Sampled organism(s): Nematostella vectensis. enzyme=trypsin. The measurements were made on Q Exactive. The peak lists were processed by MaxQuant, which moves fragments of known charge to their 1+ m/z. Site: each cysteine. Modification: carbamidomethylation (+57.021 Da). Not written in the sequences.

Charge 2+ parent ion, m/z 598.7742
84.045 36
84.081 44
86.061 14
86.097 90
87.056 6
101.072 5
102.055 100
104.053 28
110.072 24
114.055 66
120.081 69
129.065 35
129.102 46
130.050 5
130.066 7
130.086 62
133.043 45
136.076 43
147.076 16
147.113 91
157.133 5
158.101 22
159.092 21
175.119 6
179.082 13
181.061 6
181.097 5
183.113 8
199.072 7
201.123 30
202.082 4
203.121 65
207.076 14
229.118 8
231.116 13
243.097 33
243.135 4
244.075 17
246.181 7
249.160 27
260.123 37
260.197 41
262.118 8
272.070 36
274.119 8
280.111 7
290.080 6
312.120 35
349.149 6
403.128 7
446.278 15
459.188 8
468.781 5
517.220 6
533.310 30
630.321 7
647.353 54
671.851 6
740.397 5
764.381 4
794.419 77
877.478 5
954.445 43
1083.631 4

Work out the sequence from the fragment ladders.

The precursor's neutral mass is 1195.534 Da, given m/z 598.7742 and charge 2+.

Beginning at water plus a proton (19.018), read the y ions from the C-terminus:
y1 147.113: +128.095 = K
y2 260.197: +113.084 = L/I
y3 446.278: +186.081 = W
y4 533.310: +87.032 = S
y5 647.353: +114.043 = N
y6 794.419: +147.066 = F
y7 954.445: +160.026 = C(+57.02)
Whole peptide (MH+) minus the last y ion: 242.10 = a gap that fits N + Q (order open)

b ions in order from the N-terminus, measured from a proton (1.007):
b1 114.055: +113.048 = A with the terminal +42.01
b2 243.097: +129.042 = E
b3 403.128: +160.031 = C(+57.02)

The peptide in the match is [Acetyl]-AECFNSWIK, at 1195.533 Da by calculation. The mass differences alone cannot distinguish L from I.

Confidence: 99%
Explained peaks:
mz,ion
84.045,imm. E-H2O
84.081,imm. K-NH3
86.061,a1+
86.097,imm. L/I
87.056,imm. N
102.055,imm. E
114.055,b1+
120.081,imm. F
129.102,y1-H2O+
130.086,y1-NH3+
133.043,imm. C(cam)
147.113,y1+
159.092,imm. W
202.082,int. NS
243.097,b2+
260.197,y2+
262.118,int. FN
272.070,int. EC-H2O
274.119,int. SW
290.080,int. EC
349.149,int. FNS
403.128,b3+
446.278,y3+
533.310,y4+
630.321,y5-NH3+
647.353,y5+
794.419,y6+
954.445,y7+